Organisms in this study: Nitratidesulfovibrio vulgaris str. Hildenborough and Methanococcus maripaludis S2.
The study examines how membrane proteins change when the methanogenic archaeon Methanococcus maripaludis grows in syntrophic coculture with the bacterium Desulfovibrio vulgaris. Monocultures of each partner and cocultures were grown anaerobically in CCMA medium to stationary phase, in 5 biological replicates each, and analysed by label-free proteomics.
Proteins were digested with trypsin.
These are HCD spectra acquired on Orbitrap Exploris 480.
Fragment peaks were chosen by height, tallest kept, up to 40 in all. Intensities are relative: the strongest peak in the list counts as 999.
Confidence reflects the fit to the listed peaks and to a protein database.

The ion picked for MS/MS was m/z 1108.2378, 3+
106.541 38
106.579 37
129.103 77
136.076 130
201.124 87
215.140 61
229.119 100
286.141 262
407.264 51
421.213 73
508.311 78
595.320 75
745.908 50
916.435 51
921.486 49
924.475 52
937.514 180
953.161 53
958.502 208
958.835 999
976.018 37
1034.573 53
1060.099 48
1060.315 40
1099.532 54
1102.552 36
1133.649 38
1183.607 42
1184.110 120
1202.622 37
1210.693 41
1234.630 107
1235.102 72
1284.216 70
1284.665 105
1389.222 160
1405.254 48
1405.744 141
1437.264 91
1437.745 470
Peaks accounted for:
- y26^2, 1437.745
- b3, 286.141
- y25^2, 1389.222
- y26-CH4SO^2, 1405.744
- imm Y, 136.076
- y21^2, 1184.110
- y22^2, 1234.630
- b2, 229.119
- a2, 201.124
- PPLVT internal, 508.311
- y1-H2O, 129.103
- y4, 595.320
- y7, 924.475
- PPLV internal, 407.264
- y22-CH4SO^2, 1202.622
- precursor-NH3^3, 1102.552
Assignment: DLGYPPLVTPTSQIVGTQAVM[Oxidation]N[Deamidated]VLTDERYK - outside chance, 35%; DLGYPPLVTPTSQ[Deamidated]IVGTQAVM[Oxidation]NVLTDERYK - outside chance, 25%; DLGYPPLVTPTSQIVGTQ[Deamidated]AVM[Oxidation]NVLTDERYK - outside chance, 20%
The peaks do not settle the modification site.
Observed mass: 3321.692 Da